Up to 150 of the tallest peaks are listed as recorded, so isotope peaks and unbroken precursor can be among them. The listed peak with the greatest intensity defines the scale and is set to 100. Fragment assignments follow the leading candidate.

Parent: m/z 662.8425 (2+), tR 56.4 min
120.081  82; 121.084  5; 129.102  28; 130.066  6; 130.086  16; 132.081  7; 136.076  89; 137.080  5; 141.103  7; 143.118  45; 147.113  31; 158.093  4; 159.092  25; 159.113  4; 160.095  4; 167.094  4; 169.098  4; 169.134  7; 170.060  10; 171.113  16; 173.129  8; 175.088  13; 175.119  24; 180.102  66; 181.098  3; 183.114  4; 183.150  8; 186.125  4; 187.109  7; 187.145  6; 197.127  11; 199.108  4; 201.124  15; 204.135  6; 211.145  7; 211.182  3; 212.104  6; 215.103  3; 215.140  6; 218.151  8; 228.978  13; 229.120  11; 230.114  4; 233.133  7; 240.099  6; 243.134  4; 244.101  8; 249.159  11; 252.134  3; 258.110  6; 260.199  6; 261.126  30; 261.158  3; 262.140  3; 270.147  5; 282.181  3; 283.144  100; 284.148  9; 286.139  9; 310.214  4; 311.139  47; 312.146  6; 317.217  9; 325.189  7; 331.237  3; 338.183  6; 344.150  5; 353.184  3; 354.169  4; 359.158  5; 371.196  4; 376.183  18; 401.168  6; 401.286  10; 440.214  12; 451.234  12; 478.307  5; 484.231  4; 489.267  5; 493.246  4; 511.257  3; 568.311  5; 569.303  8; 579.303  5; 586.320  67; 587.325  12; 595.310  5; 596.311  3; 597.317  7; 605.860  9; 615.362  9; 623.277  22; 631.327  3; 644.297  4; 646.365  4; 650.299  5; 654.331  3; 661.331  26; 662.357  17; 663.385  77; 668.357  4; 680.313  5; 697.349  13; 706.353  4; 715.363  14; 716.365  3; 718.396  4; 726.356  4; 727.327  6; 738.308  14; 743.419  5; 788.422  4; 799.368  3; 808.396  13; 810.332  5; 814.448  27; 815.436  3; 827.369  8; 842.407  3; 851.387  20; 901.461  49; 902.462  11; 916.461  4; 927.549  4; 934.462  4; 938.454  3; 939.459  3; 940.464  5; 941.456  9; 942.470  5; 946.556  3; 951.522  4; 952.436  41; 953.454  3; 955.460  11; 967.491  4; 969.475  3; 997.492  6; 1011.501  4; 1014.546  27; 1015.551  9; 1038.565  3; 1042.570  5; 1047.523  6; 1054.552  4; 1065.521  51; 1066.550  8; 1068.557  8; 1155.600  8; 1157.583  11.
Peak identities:
283.144,a2
136.076,Y immonium
120.081,F immonium
586.320,y5
901.461,y8
311.139,b2
147.113,y1
129.102,y1-H2O
1014.546,y9
376.183,y3
130.086,y1-NH3
715.363,y6
697.349,y6-H2O
440.214,int(PLND)
451.234,y8++
587.325,y5 M+1
902.462,y8 M+1
1015.551,y9 M+1
284.148,a2 M+1
325.189,int(PLN)
312.146,b2 M+1
489.267,y4
137.080,Y immonium M+1
568.311,y5-H2O
121.084,F immonium M+1
359.158,y3-NH3
493.246,b4-H2O
262.140,y2
511.257,b4
654.331,prec-NH3++
716.365,y6 M+1
Likeliest peptide: FYISVEPLNDK [possible, 50%] or FYLSVEPLNDK [possible, 50%]
The sequence fits with Ile and with Leu.

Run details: Enzyme: trypsin. Instrument = Orbitrap Exploris 480; fragmentation = HCD.